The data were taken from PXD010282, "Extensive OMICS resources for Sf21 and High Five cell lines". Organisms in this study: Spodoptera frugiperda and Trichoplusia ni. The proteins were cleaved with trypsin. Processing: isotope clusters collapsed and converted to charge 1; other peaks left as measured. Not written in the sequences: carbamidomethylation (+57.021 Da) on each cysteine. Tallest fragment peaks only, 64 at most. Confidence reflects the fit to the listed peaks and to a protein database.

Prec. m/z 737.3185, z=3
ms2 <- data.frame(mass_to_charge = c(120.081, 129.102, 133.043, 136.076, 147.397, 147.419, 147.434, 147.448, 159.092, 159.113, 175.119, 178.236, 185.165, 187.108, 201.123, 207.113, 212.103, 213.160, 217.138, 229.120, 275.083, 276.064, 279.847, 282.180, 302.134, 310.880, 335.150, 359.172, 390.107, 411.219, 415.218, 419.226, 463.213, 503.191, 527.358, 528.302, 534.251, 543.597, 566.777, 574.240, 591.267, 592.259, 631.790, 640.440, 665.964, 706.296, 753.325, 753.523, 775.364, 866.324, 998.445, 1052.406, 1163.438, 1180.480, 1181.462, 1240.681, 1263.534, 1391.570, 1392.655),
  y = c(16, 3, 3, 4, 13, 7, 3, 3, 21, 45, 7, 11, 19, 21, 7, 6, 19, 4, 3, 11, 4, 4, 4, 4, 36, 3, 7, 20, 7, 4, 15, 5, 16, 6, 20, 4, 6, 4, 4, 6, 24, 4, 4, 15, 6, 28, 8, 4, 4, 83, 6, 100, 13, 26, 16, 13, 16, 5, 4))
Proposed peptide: SVDLLDCNLQWCDQQCR
Assignment confidence: 0.99
Mods: only the fixed ones
Calculated mass: 2208.9351 Da
Explained intensity: 63%
Cleavages seen: 12 of 16
Source protein: Tenascin-like isoform X1 (LOC113507201, A0A7E5WYC5)
Position in protein: 190-206
Species: Trichoplusia ni
Observed mass: 2208.934 Da
Order not fixed by the main ion series: S1-V2, D6-L9
Peak assignments: 1052.41 (y7), 866.32 (y6), 159.11 (a2), 302.13 (b3), 706.30 (y5), 1180.48 (y8), 591.27 (y4), 159.09 (immonium W), 187.11 (b2), 463.21 (y3), 415.22 (b4), 1163.44 (y8-NH3), 229.12 (internal-DL), 335.15 (y2), 175.12 (y1), 390.11 (internal-DCN), 201.12 (internal-DL-CO), 574.24 (y4-NH3), 503.19 (internal-LDCN), 276.06 (internal-DC), 528.30 (b5), 275.08 (internal-CN), 133.04 (immonium C(cam))